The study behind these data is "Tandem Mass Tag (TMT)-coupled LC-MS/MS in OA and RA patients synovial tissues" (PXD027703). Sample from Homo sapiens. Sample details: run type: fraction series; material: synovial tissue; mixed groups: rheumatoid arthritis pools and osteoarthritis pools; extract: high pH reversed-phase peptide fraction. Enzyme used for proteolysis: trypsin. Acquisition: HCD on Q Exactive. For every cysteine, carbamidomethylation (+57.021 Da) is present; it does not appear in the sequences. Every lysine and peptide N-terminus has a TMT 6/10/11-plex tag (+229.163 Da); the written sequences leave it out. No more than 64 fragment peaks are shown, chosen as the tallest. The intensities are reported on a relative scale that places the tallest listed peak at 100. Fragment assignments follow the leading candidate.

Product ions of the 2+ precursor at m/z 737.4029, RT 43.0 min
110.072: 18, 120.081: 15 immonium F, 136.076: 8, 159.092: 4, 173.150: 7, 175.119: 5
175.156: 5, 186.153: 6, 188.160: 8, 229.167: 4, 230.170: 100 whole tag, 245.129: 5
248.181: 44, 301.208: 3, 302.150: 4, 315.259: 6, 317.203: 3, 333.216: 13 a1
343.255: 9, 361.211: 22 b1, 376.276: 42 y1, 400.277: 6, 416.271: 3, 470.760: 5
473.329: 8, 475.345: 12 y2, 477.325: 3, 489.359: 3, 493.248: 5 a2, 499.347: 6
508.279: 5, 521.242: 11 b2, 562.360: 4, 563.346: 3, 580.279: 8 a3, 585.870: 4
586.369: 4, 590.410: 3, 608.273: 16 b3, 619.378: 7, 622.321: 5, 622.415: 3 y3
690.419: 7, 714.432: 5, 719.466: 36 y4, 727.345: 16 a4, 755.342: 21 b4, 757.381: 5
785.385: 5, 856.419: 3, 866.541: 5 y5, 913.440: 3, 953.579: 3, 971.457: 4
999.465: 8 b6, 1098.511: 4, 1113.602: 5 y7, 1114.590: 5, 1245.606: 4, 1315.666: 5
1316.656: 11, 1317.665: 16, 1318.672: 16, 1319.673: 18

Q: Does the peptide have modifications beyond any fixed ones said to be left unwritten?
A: The answer is no.

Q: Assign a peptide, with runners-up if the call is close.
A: MCSFPFVK
How sure: 99%
Apparently also in the isolation window: MFNYAGWK (2+), giving b2 = 508.28; y2 = 562.36; y3 = 619.38; b3 = 622.32; y4 = 690.42; b4 = 785.39; b5 = 856.42; b6 = 913.44; y7 = 1114.59